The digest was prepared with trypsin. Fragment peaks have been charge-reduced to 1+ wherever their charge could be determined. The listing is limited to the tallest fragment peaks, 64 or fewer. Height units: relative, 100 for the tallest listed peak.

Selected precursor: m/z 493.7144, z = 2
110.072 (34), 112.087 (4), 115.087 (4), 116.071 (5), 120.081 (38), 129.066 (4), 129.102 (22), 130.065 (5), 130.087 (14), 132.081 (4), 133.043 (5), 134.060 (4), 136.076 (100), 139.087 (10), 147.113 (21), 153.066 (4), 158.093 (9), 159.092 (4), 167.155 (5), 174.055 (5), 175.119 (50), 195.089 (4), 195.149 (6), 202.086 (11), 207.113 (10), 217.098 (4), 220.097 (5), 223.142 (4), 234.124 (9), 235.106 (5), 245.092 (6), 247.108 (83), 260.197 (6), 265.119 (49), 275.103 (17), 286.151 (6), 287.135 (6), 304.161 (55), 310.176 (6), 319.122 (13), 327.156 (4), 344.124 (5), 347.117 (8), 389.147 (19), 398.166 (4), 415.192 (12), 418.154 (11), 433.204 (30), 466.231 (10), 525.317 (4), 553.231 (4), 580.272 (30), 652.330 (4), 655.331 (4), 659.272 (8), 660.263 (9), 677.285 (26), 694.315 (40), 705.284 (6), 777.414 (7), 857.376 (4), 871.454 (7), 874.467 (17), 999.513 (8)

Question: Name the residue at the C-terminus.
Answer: Arginine (R).

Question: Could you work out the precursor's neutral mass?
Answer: A neutral mass of 985.414 Da follows from (m/z − 1.00728) × 2.

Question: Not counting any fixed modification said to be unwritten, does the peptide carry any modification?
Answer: Negative.

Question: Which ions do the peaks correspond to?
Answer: 112.087 is immonium R-NH3, 120.081 is immonium F, 136.076 is immonium Y, 158.093 is y1-NH3+, 175.119 is y1+, 265.119 is a2+, 275.103 is b2-H2O+, 286.151 is y2-H2O+, 287.135 is y2-NH3+, 304.161 is y2+, 389.147 is b3-H2O+, 415.192 is y3-H2O+, 433.204 is y3+, 580.272 is y4+, 677.285 is y5-NH3+, 694.315 is y5+, 857.376 is y6+

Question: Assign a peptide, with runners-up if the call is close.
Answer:
1. EYNFEER [very strong, 99%]

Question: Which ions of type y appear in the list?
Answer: y1, y2, y3, y4, y5 and y6.